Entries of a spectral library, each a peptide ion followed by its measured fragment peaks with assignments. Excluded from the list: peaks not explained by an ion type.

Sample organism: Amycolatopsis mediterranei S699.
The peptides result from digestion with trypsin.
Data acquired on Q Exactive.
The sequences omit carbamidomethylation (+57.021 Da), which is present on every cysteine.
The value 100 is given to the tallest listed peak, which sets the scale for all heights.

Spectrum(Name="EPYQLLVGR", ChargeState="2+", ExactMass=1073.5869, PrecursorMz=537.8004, moz=[84.04, 86.10, 101.07, 136.08, 175.12, 199.11, 209.09, 232.14, 292.13, 331.21, 389.18, 444.29, 500.21, 557.38, 613.29, 668.41, 685.43, 848.51], abundance=[17.3, 65.1, 15.8, 100.0, 38.0, 6.7, 28.6, 49.8, 46.5, 39.6, 17.6, 77.1, 33.0, 87.8, 15.5, 22.9, 35.4, 29.3], label=["immonium E-H2O", "immonium L/I", "immonium Q", "immonium Y", "y1", "a2", "b2-H2O", "y2", "int(YQ)", "y3", "int(PYQ)", "y4", "b4-H2O", "y5", "b5-H2O", "y6-NH3", "y6", "y7"])
P(correct): 99%

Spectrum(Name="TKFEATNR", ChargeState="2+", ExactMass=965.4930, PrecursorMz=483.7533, moz=[74.06, 84.04, 84.08, 120.08, 145.10, 158.09, 173.09, 175.12, 212.14, 230.15, 272.13, 277.12, 302.13, 359.21, 377.22, 390.21, 424.72, 433.23, 444.22, 461.25, 572.28, 590.29, 720.33, 737.36], abundance=[6.3, 12.8, 26.0, 4.6, 3.6, 2.5, 4.2, 9.9, 11.1, 29.4, 4.1, 3.1, 2.8, 3.0, 8.8, 4.5, 2.8, 9.8, 2.6, 22.8, 2.5, 34.6, 4.2, 100.0], label=["a1", "immonium E-H2O", "immonium K-NH3", "immonium F", "int(AT-CO)", "y1-NH3", "int(AT)", "y1", "b2-H2O", "b2", "y2-NH3", "int(FE)", "int(EAT)", "b3-H2O", "b3", "y3", "y7-NH3²⁺", "y7²⁺", "y4-NH3", "y4", "y5-H2O", "y5", "y6-NH3", "y6"])
P(correct): 99%